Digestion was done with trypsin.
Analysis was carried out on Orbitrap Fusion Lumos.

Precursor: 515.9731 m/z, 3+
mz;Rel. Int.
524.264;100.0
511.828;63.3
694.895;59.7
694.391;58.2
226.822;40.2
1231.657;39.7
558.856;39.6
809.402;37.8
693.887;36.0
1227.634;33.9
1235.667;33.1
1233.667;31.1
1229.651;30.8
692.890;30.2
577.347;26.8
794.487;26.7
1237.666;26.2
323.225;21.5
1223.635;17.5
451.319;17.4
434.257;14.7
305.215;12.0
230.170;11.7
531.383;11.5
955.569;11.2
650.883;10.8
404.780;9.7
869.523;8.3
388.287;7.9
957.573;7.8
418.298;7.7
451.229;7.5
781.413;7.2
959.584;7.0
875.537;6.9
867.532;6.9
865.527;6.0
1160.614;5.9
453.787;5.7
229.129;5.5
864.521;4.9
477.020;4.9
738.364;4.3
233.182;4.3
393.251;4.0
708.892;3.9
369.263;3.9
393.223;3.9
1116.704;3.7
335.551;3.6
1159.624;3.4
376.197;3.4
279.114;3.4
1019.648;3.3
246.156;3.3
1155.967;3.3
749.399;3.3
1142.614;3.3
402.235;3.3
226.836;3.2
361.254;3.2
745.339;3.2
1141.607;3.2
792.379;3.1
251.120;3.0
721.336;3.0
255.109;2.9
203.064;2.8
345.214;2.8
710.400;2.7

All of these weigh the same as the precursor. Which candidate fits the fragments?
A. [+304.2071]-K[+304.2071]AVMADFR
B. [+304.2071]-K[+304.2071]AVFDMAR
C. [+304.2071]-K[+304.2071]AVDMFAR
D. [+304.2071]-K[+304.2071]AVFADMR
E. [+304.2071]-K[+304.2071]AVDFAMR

C, peptide [+304.2071]-K[+304.2071]AVDMFAR. b and y ions that find a matching peak: 4 for A, 6 for B, 10 for C, 4 for D and 6 for E.

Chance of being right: 99%
Peaks accounted for: 524.264 [y4], 511.828 [b4++], 809.402 [y7], 577.347 [b5++], 305.215 [tag ion], 650.883 [b6++], 404.780 [b2++], 229.129 [y2-NH3], 738.364 [y6], 369.263 [b1++], 393.223 [y3], 376.197 [y3-NH3], 246.156 [y2], 721.336 [y6-NH3]